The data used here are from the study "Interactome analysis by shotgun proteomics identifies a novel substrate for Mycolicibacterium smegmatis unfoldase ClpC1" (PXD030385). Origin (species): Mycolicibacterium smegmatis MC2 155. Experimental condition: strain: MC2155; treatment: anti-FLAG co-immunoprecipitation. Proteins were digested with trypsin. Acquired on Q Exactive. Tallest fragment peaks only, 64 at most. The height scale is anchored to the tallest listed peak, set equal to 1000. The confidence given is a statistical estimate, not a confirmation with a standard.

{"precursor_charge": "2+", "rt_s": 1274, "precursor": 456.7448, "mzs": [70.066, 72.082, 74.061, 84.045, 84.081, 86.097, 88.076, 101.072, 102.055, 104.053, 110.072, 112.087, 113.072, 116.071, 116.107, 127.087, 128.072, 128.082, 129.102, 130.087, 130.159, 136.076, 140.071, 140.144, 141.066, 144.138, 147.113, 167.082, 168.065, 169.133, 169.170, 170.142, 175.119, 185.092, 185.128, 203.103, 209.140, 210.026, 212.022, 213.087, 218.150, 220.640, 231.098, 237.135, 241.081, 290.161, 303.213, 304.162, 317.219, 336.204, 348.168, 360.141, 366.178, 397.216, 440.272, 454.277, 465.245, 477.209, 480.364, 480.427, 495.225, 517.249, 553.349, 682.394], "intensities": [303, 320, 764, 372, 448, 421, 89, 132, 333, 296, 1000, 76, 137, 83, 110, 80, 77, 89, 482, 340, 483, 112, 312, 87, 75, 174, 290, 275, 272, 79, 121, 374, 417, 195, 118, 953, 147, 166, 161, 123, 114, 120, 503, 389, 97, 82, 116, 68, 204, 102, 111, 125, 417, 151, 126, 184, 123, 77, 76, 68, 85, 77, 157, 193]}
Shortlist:
1) TEEVHVAK | confident
Modifications: none; Precursor error: +4.2 ppm; Share of listed intensity explained: 53%; Backbone bonds with an ion: 6 of 7; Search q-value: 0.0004; Taxon: Mycolicibacterium smegmatis
Peak labels:
- Imm-V, 72.08
- a1, 74.06
- Imm-E-H2O, 84.05
- Imm-K-NH3, 84.08
- Imm-E, 102.06
- Imm-H, 110.07
- y1-H2O, 129.10
- y1-NH3, 130.09
- y1, 147.11
- a2, 203.10
- b2-H2O, 213.09
- y2, 218.15
- b2, 231.10
- y3, 317.22
- internal-VHV, 336.20
- b6 2+, 348.17
- b3, 360.14
- internal-EVH, 366.18
- y7-H2O 2+, 397.22
- y4, 454.28
- internal-EVHV, 465.25
- y5, 553.35
- y6, 682.39